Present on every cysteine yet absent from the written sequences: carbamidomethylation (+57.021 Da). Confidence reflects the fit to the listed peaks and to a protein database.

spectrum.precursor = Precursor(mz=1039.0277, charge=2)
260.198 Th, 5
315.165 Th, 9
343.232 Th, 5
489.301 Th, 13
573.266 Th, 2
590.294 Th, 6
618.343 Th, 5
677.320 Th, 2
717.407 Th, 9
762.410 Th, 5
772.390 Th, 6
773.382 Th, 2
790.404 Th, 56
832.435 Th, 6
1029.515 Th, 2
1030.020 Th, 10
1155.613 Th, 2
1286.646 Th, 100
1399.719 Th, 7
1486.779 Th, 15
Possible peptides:
#1 KADFQSLPELDDVETQLK selected as M+1 (confidence 0.90)
Bonds covered: 9 of 17 | Observed mass: 2076.041 Da (M+1 peak) | Stretches of unproven order: K1-D3, F4-Q5, P8-D11, T15-Q16, L17-K18
Fragment assignments:
- y(2), 260.198
- y(4), 489.301
- y(5), 618.343
- y(6), 717.407
- y(7), 832.435
- y(11), 1286.646
- y(12), 1399.719
- y(13), 1486.779
- b(3), 315.165
- b(5), 590.294
- b(6), 677.320
- b(7), 790.404
- b(5)-NH3, 573.266
- b(7)-H2O, 772.390
- b(7)-NH3, 773.382
- a(7), 762.410
- p-H2O++, 1029.515
- p-NH3++, 1030.020

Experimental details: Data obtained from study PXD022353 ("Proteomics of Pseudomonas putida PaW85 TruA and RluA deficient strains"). The sample is from Pseudomonas putida KT2440. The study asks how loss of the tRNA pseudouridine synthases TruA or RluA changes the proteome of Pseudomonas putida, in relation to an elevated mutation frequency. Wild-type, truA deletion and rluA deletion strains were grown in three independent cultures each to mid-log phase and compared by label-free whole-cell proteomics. The sample: strain: PaW85 (KT2440 isogenic); material: whole cells; genotype: rluA deletion; medium: M9 glucose + casamino acids; time: mid-log phase. For digestion, trypsin was used. Spectra from LTQ Orbitrap XL.